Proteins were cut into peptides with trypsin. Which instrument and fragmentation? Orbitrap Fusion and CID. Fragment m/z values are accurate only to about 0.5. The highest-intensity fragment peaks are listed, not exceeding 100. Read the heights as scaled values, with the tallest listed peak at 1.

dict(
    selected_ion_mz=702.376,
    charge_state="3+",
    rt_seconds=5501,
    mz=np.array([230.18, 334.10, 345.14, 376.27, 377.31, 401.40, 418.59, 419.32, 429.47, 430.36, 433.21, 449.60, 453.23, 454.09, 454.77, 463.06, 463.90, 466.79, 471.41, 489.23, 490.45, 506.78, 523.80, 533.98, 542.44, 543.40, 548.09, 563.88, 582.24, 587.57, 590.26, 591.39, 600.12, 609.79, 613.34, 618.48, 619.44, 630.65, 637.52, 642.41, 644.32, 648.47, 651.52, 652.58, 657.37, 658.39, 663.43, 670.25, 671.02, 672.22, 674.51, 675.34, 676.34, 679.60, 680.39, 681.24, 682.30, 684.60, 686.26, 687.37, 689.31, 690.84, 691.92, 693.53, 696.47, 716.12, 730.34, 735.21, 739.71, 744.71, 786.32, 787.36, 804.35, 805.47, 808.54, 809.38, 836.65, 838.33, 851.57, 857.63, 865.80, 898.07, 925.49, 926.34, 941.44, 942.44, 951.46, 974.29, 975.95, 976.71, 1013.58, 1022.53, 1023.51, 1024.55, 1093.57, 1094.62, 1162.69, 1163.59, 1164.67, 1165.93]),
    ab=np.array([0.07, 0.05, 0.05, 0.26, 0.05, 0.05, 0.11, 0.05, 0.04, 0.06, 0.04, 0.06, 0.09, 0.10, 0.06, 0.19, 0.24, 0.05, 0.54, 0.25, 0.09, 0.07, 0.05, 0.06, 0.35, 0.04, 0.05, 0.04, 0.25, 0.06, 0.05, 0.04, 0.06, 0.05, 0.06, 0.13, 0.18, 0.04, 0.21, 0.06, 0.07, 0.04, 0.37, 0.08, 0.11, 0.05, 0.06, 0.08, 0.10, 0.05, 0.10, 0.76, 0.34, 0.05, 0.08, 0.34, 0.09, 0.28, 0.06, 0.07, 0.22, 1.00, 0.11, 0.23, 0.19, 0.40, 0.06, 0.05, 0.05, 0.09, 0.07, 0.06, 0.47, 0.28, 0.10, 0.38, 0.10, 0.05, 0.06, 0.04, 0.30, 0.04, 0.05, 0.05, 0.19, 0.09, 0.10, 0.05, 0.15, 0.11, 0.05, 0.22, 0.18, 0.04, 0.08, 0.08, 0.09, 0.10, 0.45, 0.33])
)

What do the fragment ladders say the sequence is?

The precursor, m/z 702.376 with charge state 3+, has neutral mass 2104.106 Da.

y ions: C-terminus first, starting mass water plus a proton (19.018):
y1 376.27: +357.25 = K(+229.16)
y2 489.23: +112.96 = L/I
y3 618.48: +129.25 = E
y4 675.34: +56.86 = G
y5 804.35: +129.01 = E
y6 941.44: +137.09 = H
MH+ exceeds the last y ion by 1163.67, corresponding to an open gap

The b ladder begins at 1.007 (a proton) and is read from the N-terminus:
b2 430.36: +429.35 = a gap (could be A + E, or L/I + S, or T + V, after taking off the terminal +229.16, in either order)
b3 590.26: +159.90 = C(+57.02)
b4 689.31: +99.05 = V
b ion 1022.53: +333.22 = a gap (could be F + W, or M(+15.99) + W, in either order)
b ion 1093.57: +71.04 = A
b ion 1164.67: +71.10 = A

Reading, N- to C-terminus: [429.35 Da]C[Carbamidomethyl]V[333.22 Da]AAHEGELK[TMT6plex] (unresolved stretches are given as masses). Mass does not tell L from I, so L stands for either.

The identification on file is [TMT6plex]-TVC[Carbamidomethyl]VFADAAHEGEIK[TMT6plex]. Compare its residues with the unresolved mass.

Gap 429.35 -> [TMT6plex]-TV (429.279)
Gap 333.22 -> FAD (333.132)
Calculated mass 2104.103 Da; observed 2104.106 Da.

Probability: 99%
Annotation: 376.27: y1, 489.23: y2, 618.48: y3, 675.34: y4, 804.35: y5, 941.44: y6, 506.78: y7(2+), 542.44: y8(2+), 838.33: y13(2+), 430.36: b2, 590.26: b3, 689.31: b4, 1022.53: b7, 1093.57: b8, 1164.67: b9, 651.52: b10(2+), 716.12: b11(2+), 744.71: b12(2+), 809.38: b13(2+), 865.80: b14(2+), 657.37: y4-H2O, 471.41: y6(2+) or y2-H2O, 696.47: prec-H2O(3+), 377.31: y1 isotope, 676.34: y4 isotope, 805.47: y5 isotope, 942.44: y6 isotope